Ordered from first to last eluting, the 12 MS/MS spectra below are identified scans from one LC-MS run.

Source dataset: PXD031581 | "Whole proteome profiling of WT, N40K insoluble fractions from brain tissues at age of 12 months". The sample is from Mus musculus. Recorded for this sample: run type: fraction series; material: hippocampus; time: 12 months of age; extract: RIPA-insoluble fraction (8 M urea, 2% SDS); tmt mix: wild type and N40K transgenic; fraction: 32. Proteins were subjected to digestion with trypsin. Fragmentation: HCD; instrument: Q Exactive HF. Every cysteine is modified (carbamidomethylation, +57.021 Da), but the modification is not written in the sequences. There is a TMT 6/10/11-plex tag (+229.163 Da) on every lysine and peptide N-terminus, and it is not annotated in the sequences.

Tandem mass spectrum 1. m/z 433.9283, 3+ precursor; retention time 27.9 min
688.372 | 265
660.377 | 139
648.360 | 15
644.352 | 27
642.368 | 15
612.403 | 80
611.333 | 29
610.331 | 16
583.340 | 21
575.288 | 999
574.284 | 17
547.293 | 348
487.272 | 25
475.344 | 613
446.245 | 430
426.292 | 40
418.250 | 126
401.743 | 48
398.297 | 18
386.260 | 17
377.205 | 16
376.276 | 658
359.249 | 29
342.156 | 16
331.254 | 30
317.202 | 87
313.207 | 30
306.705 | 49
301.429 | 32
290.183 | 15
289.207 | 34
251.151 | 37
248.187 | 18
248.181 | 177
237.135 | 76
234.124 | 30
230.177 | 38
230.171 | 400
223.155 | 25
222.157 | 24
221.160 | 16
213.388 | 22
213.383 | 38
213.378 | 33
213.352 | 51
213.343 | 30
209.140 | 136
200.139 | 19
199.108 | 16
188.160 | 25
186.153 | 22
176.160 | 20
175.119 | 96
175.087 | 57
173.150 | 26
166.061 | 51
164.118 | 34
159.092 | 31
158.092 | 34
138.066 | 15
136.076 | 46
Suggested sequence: SEEIHVK
Posterior probability: 95%
Precursor mass error: +2.4 ppm
Organism: Mus musculus
Labelled peaks:
- 209.140: int HV-CO
- 223.155: int IH-CO
- 230.171: intact tag
- 237.135: int HV
- 251.151: int IH
- 289.207: a1
- 306.705: y3++
- 317.202: b1
- 359.249: y1-NH3
- 376.276: y1
- 418.250: a2
- 446.245: b2
- 475.344: y2
- 547.293: a3
- 575.288: b3
- 612.403: y3
- 660.377: a4
- 688.372: b4

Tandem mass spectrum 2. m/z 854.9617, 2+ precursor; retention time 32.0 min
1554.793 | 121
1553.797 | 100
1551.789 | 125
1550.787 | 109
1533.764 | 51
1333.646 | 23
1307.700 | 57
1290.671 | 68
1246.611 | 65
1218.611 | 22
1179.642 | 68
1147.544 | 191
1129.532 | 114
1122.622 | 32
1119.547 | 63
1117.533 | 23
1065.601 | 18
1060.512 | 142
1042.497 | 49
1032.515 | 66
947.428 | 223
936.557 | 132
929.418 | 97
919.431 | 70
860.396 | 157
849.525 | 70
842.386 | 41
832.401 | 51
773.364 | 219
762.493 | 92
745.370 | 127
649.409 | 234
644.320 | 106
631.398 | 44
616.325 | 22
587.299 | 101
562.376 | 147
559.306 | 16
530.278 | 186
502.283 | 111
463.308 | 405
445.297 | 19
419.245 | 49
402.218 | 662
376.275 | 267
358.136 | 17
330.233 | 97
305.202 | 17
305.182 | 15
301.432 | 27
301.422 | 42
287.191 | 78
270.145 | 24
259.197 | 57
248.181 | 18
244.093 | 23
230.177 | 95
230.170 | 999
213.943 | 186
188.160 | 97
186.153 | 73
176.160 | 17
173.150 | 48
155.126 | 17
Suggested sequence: GDQGGESSLSVSK
Posterior probability: 99%
Precursor mass error: +2.5 ppm
Organism: Mus musculus
Labelled peaks:
- 230.170: intact tag
- 244.093: int DQ
- 259.197: a1
- 287.191: b1
- 358.136: int DQGG
- 376.275: y1
- 402.218: b2
- 445.297: y2-H2O
- 463.308: y2
- 502.283: a3
- 530.278: b3
- 559.306: a4
- 562.376: y3
- 587.299: b4
- 616.325: a5
- 631.398: y4-H2O
- 644.320: b5
- 649.409: y4
- 745.370: a6
- 762.493: y5
- 773.364: b6
- 832.401: a7
- 842.386: b7-H2O
- 849.525: y6
- 860.396: b7
- 919.431: a8
- 929.418: b8-H2O
- 936.557: y7
- 947.428: b8
- 1032.515: a9
- 1042.497: b9-H2O
- 1060.512: b9
- 1065.601: y8
- 1119.547: a10
- 1122.622: y9
- 1129.532: b10-H2O
- 1147.544: b10
- 1179.642: y10
- 1218.611: a11
- 1246.611: b11
- 1290.671: y11-NH3
- 1307.700: y11
- 1333.646: b12

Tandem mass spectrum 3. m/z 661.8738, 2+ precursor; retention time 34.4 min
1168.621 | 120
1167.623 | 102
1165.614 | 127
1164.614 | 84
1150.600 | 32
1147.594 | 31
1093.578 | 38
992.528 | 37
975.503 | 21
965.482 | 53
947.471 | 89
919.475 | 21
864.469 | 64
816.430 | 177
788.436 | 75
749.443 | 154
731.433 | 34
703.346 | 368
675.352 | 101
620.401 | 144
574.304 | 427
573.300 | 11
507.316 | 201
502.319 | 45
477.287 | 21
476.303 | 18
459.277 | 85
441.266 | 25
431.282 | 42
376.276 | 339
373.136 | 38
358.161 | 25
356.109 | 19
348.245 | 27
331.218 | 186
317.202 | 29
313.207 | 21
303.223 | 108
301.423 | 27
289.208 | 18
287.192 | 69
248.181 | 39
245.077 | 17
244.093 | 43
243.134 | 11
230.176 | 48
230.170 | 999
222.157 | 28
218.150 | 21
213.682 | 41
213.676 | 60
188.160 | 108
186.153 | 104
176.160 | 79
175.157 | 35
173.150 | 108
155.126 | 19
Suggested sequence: TQDELMK
Posterior probability: 99%
Precursor mass error: +1.0 ppm
Organism: Mus musculus
Labelled peaks:
- 230.170: intact tag
- 243.134: int EL
- 244.093: int QD
- 245.077: int DE
- 303.223: a1
- 331.218: b1
- 358.161: int DEL
- 373.136: int QDE
- 376.276: y1
- 431.282: a2
- 441.266: b2-H2O
- 459.277: b2
- 507.316: y2
- 574.304: b3
- 620.401: y3
- 675.352: a4
- 703.346: b4
- 731.433: y4-H2O
- 749.443: y4
- 788.436: a5
- 816.430: b5
- 864.469: y5
- 919.475: a6
- 947.471: b6
- 975.503: y6-NH3
- 992.528: y6

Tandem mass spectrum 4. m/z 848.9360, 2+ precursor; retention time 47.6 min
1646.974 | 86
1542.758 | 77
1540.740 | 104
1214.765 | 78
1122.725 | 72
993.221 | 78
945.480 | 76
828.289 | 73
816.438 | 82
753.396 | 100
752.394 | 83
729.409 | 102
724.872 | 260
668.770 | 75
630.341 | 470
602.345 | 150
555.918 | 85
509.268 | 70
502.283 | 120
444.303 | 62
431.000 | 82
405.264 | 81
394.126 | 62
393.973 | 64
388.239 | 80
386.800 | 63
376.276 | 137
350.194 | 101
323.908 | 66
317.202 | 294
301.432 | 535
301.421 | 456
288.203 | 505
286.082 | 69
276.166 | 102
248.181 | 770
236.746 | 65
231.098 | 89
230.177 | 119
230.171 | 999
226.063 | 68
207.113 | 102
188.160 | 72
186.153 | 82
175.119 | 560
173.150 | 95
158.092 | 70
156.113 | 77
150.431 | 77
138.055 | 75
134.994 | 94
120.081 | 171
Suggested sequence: SANQVSESFTELR
Posterior probability: 90%
Precursor mass error: -3.3 ppm
Labelled peaks:
- 120.081: imm F
- 158.092: y1-NH3
- 175.119: y1
- 230.171: intact tag
- 288.203: y2
- 317.202: b1
- 388.239: b2
- 502.283: b3
- 602.345: a4
- 630.341: b4
- 729.409: b5
- 752.394: y6
- 816.438: b6
- 945.480: b7

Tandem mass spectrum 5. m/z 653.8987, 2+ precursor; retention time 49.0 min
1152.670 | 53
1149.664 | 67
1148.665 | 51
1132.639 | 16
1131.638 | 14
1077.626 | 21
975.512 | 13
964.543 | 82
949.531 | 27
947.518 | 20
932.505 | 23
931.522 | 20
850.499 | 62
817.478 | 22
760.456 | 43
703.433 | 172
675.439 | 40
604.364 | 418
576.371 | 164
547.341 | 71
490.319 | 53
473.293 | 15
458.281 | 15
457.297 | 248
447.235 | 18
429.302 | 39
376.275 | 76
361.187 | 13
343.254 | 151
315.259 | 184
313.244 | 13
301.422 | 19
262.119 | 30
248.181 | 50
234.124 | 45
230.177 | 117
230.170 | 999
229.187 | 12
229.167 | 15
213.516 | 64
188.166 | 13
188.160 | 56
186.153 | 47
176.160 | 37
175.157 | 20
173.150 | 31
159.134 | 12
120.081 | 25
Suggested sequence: INFVGGNK
Posterior probability: 99%
Precursor mass error: +1.4 ppm
Organism: Mus musculus
Labelled peaks:
- 120.081: imm F
- 230.170: intact tag
- 234.124: int NF-CO
- 262.119: int NF
- 315.259: a1
- 343.254: b1
- 361.187: int NFV
- 376.275: y1
- 429.302: a2
- 457.297: b2
- 473.293: y2-NH3
- 490.319: y2
- 547.341: y3
- 576.371: a3
- 604.364: b3
- 675.439: a4
- 703.433: b4
- 760.456: b5
- 817.478: b6
- 850.499: y6
- 931.522: b7
- 947.518: y7-NH3
- 964.543: y7

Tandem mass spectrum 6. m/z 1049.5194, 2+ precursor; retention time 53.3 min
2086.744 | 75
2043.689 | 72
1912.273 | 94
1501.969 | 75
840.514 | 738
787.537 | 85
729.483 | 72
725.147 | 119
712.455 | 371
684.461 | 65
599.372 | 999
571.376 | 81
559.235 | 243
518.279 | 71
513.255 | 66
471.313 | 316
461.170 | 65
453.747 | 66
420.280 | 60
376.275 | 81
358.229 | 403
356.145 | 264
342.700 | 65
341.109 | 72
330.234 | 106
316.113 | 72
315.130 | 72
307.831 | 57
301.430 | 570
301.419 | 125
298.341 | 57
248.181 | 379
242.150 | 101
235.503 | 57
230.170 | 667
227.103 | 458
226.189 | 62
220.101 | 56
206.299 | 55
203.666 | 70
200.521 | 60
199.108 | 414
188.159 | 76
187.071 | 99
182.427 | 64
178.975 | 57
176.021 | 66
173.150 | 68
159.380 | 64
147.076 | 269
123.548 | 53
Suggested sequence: QLQIQIDNQNDPEEGQ
Posterior probability: 90%
Precursor mass error: +3.1 ppm
Organism: Mus musculus
Labelled peaks:
- 147.076: y1
- 187.071: y2-NH3
- 199.108: int PE-CO
- 227.103: int PE
- 230.170: intact tag
- 242.150: int LQ
- 315.130: y3-H2O
- 316.113: y3-NH3
- 330.234: a1
- 356.145: int PEE
- 358.229: b1
- 471.313: b2
- 559.235: y5
- 571.376: a3
- 599.372: b3
- 684.461: a4
- 712.455: b4
- 840.514: b5

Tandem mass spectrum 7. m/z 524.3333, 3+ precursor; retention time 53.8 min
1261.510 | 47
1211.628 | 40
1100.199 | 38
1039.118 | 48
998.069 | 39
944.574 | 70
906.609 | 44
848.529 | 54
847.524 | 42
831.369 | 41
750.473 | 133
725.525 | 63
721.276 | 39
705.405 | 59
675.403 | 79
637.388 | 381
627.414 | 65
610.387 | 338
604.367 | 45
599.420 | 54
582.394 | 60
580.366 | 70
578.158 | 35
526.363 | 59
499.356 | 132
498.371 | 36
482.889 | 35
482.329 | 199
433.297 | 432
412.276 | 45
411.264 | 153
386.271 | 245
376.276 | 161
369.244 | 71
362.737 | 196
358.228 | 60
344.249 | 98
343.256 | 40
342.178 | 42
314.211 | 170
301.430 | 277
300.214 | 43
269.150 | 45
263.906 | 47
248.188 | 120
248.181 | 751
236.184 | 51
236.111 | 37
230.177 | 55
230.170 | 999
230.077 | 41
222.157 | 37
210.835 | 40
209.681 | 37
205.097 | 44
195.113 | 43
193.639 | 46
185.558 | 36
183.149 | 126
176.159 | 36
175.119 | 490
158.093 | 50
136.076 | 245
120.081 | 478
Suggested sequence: RIQPPLGFGK
Posterior probability: 99%
Precursor mass error: +1.3 ppm
Labelled peaks:
- 120.081: imm F
- 193.639: b1++
- 195.113: int PP
- 205.097: int GF
- 230.170: intact tag
- 314.211: b3++
- 362.737: b4++
- 376.276: y1
- 386.271: b1
- 411.264: b5++
- 433.297: y2
- 482.329: b2-NH3
- 499.356: b2
- 580.366: y3
- 599.420: a3
- 610.387: b3-NH3
- 627.414: b3
- 637.388: y4
- 750.473: y5
- 847.524: y6
- 944.574: y7

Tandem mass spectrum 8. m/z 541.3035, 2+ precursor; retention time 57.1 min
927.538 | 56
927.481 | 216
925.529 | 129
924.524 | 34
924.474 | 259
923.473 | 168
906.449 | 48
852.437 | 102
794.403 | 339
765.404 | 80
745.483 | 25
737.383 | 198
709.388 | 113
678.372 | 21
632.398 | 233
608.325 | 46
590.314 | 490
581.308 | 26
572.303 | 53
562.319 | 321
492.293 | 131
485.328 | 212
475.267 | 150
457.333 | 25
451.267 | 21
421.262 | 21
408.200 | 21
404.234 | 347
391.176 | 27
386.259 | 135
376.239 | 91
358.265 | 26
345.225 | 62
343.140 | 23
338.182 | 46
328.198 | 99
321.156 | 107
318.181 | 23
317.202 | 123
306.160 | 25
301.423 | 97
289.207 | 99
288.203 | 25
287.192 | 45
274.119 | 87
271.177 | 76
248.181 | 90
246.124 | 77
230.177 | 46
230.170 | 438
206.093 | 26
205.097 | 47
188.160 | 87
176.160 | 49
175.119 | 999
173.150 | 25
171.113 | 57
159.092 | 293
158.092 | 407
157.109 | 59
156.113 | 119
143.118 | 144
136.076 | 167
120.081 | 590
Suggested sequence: SSWFGLR
Posterior probability: 99%
Precursor mass error: +0.5 ppm
Organism: Mus musculus
Labelled peaks:
- 120.081: imm F
- 143.118: int GL-CO
- 157.109: y1-H2O
- 158.092: y1-NH3
- 159.092: imm W
- 171.113: int GL
- 175.119: y1
- 205.097: int FG
- 230.170: intact tag
- 246.124: int SW-CO
- 271.177: y2-NH3
- 274.119: int SW
- 288.203: y2
- 289.207: a1
- 317.202: b1
- 318.181: int FGL
- 328.198: y3-NH3
- 345.225: y3
- 376.239: a2
- 391.176: int WFG
- 404.234: b2
- 475.267: y4-NH3
- 492.293: y4
- 562.319: a3
- 572.303: b3-H2O
- 590.314: b3
- 678.372: y5
- 709.388: a4
- 737.383: b4
- 765.404: y6
- 794.403: b5
Probably mixed in: GVVFLYR/2 at m/z 541.83, with y2 338.182, b2 386.259, y3 451.267, b3 485.328, b4 632.398, b5 745.483

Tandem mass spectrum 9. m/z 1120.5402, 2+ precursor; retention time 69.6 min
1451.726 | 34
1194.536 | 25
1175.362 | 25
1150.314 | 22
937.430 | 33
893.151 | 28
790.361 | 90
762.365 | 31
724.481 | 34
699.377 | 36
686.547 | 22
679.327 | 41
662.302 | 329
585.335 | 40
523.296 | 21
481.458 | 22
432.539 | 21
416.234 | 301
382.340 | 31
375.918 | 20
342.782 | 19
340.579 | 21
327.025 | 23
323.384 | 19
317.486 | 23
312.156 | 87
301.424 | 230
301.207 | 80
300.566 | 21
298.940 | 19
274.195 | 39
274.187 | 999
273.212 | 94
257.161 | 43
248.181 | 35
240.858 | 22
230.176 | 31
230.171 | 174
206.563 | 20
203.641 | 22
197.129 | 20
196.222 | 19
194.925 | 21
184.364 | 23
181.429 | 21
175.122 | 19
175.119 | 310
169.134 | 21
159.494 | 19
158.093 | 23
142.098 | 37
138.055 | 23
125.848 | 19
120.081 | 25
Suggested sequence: ADMDQFTSSISENPVDVR
Posterior probability: 99%
Precursor mass error: +1.3 ppm
Labelled peaks:
- 120.081: imm F
- 158.093: y1-NH3
- 169.134: int PV-CO
- 175.119: y1
- 197.129: int PV
- 230.171: intact tag
- 257.161: y2-NH3
- 273.212: a1
- 274.187: y2
- 301.207: b1
- 312.156: int PVD
- 416.234: b2
- 585.335: y5
- 662.302: b4
- 699.377: y6
- 762.365: a5
- 790.361: b5
- 937.430: b6
- 1194.536: b9-H2O

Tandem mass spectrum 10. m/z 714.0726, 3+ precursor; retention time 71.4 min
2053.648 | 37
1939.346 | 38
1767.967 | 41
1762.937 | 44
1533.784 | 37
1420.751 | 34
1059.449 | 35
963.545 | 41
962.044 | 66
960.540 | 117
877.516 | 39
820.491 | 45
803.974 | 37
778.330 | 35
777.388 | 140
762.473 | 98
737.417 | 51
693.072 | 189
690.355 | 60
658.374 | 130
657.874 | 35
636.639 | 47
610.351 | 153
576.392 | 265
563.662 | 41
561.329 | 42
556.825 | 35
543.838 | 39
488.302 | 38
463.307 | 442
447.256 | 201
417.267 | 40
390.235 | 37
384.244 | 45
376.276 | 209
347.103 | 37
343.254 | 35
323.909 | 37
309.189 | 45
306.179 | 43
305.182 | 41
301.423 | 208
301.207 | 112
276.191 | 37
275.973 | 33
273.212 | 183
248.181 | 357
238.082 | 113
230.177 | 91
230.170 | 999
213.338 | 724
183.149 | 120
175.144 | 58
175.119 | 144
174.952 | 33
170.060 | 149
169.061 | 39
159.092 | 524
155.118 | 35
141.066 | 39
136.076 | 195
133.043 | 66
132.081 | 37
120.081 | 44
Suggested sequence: AM(ox)SRPILYSNWLSK
Posterior probability: 90%
Precursor mass error: +2.0 ppm
Organism: Mus musculus
Labelled peaks:
- 136.076: imm Y
- 159.092: imm W
- 230.170: intact tag
- 273.212: a1
- 301.207: b1
- 376.276: y1
- 384.244: b2-CH4SO
- 390.235: int ILY
- 463.307: y2
- 576.392: y3
- 762.473: y4
- 963.545: y6

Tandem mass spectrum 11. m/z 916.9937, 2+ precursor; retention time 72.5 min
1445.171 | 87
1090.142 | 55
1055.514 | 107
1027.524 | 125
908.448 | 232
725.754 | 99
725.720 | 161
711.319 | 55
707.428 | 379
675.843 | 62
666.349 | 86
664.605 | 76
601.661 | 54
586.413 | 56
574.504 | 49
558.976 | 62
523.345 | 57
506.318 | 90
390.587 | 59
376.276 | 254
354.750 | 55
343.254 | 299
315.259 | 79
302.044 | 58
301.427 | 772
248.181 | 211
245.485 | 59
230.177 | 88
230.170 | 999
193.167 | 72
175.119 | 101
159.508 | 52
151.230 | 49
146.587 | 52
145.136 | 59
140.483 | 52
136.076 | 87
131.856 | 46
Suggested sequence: LYCQNFAPSFK
Posterior probability: 99%
Precursor mass error: +1.7 ppm
Organism: Mus musculus
Labelled peaks:
- 136.076: imm Y
- 230.170: intact tag
- 315.259: a1
- 343.254: b1
- 376.276: y1
- 506.318: b2
- 523.345: y2
- 666.349: b3
- 707.428: y4
- 908.448: b5
- 1027.524: a6
- 1055.514: b6

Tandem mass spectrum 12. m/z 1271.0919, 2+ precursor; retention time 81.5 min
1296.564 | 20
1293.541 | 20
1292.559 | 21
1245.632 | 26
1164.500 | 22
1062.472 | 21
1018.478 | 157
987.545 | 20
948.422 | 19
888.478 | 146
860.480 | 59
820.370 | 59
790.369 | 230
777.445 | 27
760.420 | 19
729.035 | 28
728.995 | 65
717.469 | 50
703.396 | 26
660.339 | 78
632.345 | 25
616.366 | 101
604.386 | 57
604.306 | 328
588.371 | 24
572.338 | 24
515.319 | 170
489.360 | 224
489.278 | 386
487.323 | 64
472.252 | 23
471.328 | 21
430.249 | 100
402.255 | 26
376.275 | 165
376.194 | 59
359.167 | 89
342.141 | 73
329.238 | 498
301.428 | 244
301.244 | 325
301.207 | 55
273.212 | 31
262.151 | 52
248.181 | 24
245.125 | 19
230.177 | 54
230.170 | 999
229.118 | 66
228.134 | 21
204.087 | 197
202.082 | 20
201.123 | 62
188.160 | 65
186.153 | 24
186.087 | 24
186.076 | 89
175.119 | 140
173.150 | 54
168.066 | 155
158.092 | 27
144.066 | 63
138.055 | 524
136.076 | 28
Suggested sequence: VWTSGQVEEYDLDADDINSR
Posterior probability: 90%
Precursor mass error: -7.0 ppm
Organism: Mus musculus
Labelled peaks:
- 136.076: imm Y
- 158.092: y1-NH3
- 175.119: y1
- 186.087: int GQ
- 201.123: int VE-CO
- 202.082: int NS
- 228.134: int QV
- 229.118: int VE
- 230.170: intact tag
- 245.125: y2-NH3
- 262.151: y2
- 301.244: a1
- 329.238: b1
- 359.167: y3-NH3
- 376.194: y3
- 472.252: y4-NH3
- 487.323: a2
- 489.278: y4
- 515.319: b2
- 588.371: a3
- 604.306: y5
- 616.366: b3
- 703.396: b4
- 760.420: b5
- 790.369: y7
- 860.480: a6
- 888.478: b6
- 987.545: b7
- 1018.478: y9
- 1245.632: b9
- 1296.564: y11